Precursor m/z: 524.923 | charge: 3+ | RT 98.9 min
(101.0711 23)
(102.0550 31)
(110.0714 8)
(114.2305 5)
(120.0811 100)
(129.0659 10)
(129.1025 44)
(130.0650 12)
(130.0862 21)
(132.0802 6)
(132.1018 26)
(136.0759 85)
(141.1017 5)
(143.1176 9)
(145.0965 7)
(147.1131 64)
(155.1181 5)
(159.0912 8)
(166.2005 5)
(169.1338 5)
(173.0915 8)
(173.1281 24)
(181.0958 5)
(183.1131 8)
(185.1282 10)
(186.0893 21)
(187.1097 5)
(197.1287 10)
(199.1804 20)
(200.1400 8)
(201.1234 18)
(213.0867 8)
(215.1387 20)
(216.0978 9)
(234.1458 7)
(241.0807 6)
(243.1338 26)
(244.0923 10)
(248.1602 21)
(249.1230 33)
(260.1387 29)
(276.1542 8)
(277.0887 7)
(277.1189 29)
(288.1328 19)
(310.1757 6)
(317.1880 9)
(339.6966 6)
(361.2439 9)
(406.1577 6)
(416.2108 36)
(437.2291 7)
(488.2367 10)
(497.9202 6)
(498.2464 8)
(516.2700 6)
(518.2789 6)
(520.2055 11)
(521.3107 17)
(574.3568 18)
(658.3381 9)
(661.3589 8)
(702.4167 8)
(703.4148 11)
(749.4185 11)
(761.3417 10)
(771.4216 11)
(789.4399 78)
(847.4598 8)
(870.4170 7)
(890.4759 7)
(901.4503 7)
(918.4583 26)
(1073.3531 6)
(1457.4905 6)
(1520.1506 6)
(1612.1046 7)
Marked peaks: y1+ +K at 147.1131 | y2+ +T at 248.1602 | y3+ +L at 361.2439 | y5+ +NV at 574.3568 | y6+ +Q at 702.4167 | y7+ +S at 789.4399 | b2+ +FE at 277.1189 | b3+ +E at 406.1577 | b4+ +N at 520.2055 | y1-H2O+ at 129.1025 | y1-NH3+ at 130.0862 | y9-H2O++ at 518.2789 | a2+ at 249.1230 | internal LT-H2O at 197.1287 | internal LT at 215.1387 | internal SQ at 216.0978 | internal EN at 244.0923 | imm. Q at 101.0711 | imm. E at 102.0550 | imm. F at 120.0811 | imm. Y at 136.0759
First choice: FEENYTSQNVLTK
Assignment confidence: 99%
Next best: none close
Formula: C69H105N17O25 | Intensity explained: 51% | Bond coverage: 9 of 12 | From protein: Macrophage-expressed gene 1 protein (MPEG1, Q2M385) | Neutral mass: 1571.747 Da

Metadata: Sample organism: Homo sapiens. Sample conditions: material: colorectal tissue, microdissected cells (FFPE); clinical group: normal mucosa. enzyme=trypsin. Fragmentation | HCD.